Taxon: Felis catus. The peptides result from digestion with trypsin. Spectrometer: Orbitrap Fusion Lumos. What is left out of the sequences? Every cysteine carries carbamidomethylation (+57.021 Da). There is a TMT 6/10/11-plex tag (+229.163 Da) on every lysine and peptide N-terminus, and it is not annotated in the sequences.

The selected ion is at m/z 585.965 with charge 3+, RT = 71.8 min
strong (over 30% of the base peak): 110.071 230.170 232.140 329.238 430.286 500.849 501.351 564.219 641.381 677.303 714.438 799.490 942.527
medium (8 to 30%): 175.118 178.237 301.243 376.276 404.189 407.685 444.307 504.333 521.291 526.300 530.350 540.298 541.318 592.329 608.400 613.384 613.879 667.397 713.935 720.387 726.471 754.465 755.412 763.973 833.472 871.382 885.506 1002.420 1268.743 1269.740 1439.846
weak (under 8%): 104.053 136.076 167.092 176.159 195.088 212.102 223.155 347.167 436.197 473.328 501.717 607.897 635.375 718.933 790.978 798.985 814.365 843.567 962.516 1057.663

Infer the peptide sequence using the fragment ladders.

Charge 3+ and m/z 585.965 put the neutral mass of the precursor at 1754.873 Da.

Here is the y series, read from the C-terminus and starting from water plus a proton (19.018):
y1 175.118: +156.100 = R
y2 232.140: +57.022 = G
y3 347.167: +115.027 = tentatively D
y4 404.189: +57.022 = G
y5 564.219: +160.030 = C(+57.02)
y6 677.303: +113.084 = L/I
y7 814.365: +137.062 = H
y8 871.382: +57.017 = G
y9 1002.420: +131.038 = M
Gap between the last y ion and the whole peptide (MH+): 753.46 = a gap, left open

Reading the b ions from the N-terminus, with a proton (1.007) as the start:
b1 329.238: +328.231 = V with the terminal +229.16
b2 430.286: +101.048 = T
b4 641.381: +211.095 = tentatively N + P, order unknown
b5 754.465: +113.084 = L/I
b6 885.506: +131.041 = M
b7 942.527: +57.021 = G

What the steps support is VT[211.095 Da]LMGHLCG[115.027 Da]GR; they leave the rest open. Mass does not tell L from I, so L stands for either.

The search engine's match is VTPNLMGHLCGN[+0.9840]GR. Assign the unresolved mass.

- PN: calculated 211.096, observed 211.095
- N[+0.9840]: calculated 115.027, observed 115.027
The whole peptide comes to 1754.876 Da, against 1754.873 measured.

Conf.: very strong, 99%
Assignments: 175.118 [y1 +R], 232.140 [y2 +G], 347.167 [y3 +N[+0.9840]], 404.189 [y4 +G], 564.219 [y5 +C], 677.303 [y6 +L], 814.365 [y7 +H], 407.685 [y7++], 871.382 [y8 +G], 436.197 [y8++], 1002.420 [y9 +M], 501.717 [y9++], 329.238 [b1 +V], 430.286 [b2 +T], 641.381 [b4 +PN], 754.465 [b5 +L], 885.506 [b6 +M], 942.527 [b7 +G], 540.298 [b8++ +H], 301.243 [a1], 613.384 [a4], 726.471 [a5], 104.053 [imm M], 110.071 [imm H], 230.170 [cleaved tag]